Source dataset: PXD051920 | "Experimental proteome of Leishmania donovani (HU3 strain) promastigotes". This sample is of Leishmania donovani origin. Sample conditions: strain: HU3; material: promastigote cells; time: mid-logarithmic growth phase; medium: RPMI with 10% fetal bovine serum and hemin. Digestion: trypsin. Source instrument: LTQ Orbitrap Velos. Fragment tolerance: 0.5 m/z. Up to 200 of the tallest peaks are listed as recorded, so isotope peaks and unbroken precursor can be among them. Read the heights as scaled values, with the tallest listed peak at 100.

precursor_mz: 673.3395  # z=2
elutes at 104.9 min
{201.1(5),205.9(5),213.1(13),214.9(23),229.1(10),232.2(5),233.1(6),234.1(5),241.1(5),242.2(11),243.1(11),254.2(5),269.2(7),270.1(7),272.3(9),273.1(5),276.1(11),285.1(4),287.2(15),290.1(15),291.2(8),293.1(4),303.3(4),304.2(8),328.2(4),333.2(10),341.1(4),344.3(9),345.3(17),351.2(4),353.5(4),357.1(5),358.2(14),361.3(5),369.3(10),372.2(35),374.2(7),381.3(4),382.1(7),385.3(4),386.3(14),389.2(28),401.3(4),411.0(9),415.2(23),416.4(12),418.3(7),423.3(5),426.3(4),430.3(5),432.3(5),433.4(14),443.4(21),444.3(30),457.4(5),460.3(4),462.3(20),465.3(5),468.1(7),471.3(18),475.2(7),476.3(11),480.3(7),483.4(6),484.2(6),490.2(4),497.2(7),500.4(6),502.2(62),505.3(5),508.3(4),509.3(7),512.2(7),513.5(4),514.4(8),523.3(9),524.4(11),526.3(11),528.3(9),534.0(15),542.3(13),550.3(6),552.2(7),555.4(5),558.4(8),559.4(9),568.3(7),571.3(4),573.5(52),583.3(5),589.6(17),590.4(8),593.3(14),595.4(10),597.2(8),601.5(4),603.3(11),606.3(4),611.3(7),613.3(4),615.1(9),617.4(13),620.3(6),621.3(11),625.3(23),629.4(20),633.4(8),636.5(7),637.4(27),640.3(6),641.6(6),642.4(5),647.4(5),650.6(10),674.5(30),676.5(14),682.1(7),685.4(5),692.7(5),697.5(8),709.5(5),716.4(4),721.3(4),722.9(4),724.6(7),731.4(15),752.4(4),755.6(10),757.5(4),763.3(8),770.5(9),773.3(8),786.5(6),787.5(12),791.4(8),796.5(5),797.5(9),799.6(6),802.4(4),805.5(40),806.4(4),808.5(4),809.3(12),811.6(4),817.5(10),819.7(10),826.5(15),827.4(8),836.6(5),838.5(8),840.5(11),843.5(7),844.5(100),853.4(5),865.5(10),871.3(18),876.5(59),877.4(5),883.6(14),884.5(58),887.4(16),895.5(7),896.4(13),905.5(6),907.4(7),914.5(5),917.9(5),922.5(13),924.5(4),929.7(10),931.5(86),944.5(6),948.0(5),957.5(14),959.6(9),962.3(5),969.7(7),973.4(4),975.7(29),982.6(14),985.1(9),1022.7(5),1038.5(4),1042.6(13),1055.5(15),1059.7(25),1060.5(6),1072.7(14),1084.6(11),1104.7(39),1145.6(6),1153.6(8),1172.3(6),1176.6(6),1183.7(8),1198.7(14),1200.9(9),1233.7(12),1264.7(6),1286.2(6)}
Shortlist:
1. NGDQSGLTALVDR (almost certain)
Modified residues: none | Monoisotopic mass: 1344.6634 Da | Error: +0.8 ppm | Bond coverage: 7 of 12
Peak identities:
- y8, 844.5
- y9, 931.5
- b5 or y4, 502.2
- y5, 573.5
- y3-NH3, 372.2
- y3, 389.2
- y10, 1059.7
- b4, 415.2
- y8-H2O or b9-H2O, 826.5
- y2, 290.1
- b3, 287.2
- b10, 957.5
- b6-NH3, 542.3
- y7, 787.5
- b6, 559.4
- b8, 773.3
- b12-H2O, 1153.6
- b3-NH3, 270.1
- b3-H2O, 269.2
- y10 iso1, 1060.5
- b11-H2O, 1038.5